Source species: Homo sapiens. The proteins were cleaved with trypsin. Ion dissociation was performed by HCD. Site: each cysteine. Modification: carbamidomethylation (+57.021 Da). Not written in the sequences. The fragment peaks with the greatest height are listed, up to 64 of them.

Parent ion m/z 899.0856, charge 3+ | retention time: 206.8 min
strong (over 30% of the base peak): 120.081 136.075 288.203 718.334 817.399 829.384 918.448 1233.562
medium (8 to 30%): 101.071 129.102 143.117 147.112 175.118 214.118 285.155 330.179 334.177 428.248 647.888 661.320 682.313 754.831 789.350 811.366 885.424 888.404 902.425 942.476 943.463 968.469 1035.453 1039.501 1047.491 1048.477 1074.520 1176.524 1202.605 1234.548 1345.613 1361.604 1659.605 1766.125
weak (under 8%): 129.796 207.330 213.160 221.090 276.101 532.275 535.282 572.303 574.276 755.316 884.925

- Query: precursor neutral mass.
  Using (m/z − 1.00728) × 3, the mass is 2694.235 Da.

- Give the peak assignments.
  175.12 y1 | 288.20 y2 | 532.28 y4 | 661.32 y5 | 718.33 y6 | 817.40 y7 | 918.45 y8 | 1047.49 y9 | 1176.52 y10 | 1233.56 y11 | 1361.60 y12 | 754.83 y13²⁺ | 811.37 y14²⁺ | 214.12 b2 | 285.16 b3 | 789.35 b7 | 902.43 b8 | 1074.52 b10 | 888.40 y16-H2O²⁺ | 885.42 b8-NH3 | 276.10 M[Oxidation]Q internal | 101.07 immonium Q | 120.08 immonium F

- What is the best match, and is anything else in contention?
  1) VNAFNQDITALM[Oxidation]QGEETVGEEDIR, probability 90%